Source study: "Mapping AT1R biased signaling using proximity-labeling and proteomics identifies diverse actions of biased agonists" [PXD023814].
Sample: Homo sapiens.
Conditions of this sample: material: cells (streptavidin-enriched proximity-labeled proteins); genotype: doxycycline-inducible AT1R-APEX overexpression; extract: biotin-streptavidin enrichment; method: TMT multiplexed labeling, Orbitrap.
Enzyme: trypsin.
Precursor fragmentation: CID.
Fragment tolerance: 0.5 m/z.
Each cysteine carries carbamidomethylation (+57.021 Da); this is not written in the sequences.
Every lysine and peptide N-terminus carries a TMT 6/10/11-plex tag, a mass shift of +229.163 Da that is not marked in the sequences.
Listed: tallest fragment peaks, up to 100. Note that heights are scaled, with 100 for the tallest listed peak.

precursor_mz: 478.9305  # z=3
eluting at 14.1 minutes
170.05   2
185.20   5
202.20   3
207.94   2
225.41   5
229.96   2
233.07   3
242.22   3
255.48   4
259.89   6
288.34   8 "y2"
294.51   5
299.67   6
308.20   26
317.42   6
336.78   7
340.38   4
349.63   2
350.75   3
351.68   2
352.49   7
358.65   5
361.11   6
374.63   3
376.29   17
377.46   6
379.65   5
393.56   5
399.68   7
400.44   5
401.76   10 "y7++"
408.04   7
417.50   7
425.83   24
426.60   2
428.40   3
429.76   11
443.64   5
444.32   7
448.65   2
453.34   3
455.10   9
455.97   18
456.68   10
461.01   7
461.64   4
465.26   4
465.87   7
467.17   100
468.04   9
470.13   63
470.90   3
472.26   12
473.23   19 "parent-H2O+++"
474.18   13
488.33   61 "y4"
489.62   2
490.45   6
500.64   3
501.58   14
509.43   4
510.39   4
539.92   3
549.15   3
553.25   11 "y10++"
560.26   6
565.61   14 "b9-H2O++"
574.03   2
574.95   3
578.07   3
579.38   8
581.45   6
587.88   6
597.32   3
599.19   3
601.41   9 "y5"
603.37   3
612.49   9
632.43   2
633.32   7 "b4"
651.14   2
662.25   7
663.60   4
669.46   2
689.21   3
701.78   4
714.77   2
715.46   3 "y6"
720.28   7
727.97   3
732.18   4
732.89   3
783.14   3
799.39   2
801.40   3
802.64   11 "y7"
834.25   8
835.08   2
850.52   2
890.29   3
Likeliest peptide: TQSSSNLAELR
Certainty: probable
Modifications: only the fixed ones
Chemical formula: C56[13C]4H104N17[15N]O22
Calculated monoisotopic mass: 1433.7677 Da
Matched intensity: 19%
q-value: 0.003
Source protein: Phosphatidylinositol 3-kinase regulatory subunit alpha (PIK3R1, P27986)
Protein's organism: Homo sapiens
Measured neutral mass: 1433.770 Da
Order not fixed by the main ion series: Q2-S4, A8-E9, L10-R11